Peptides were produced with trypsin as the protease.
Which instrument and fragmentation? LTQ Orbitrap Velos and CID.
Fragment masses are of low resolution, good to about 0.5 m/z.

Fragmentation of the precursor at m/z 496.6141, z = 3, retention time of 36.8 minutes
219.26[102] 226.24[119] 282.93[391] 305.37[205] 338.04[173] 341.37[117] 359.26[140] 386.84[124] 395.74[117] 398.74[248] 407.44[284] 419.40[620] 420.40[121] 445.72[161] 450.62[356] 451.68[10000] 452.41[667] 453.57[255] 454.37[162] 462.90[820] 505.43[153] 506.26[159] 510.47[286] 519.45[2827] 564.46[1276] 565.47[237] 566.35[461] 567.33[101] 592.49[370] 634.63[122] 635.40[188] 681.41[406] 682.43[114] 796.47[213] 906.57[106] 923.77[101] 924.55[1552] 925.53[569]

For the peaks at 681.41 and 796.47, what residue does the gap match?
With a residue mass of 115.03, aspartate (D) matches the gap of 115.06.

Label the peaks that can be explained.
564.46 y(2) | 282.93 y(2)²⁺ | 419.40 b(1) | 566.35 b(2) | 681.41 b(3) | 796.47 b(4) | 398.74 b(4)²⁺ | 924.55 b(5) | 462.90 b(5)²⁺ | 519.45 b(6)²⁺ | 510.47 b(6)-H2O²⁺ | 420.40 b(1)+i | 565.47 y(2)+i | 567.33 b(2)+i | 682.43 b(3)+i | 925.53 b(5)+i

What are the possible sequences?
[iTRAQ8plex]-NFDDQLK[iTRAQ8plex] (confidence 99%)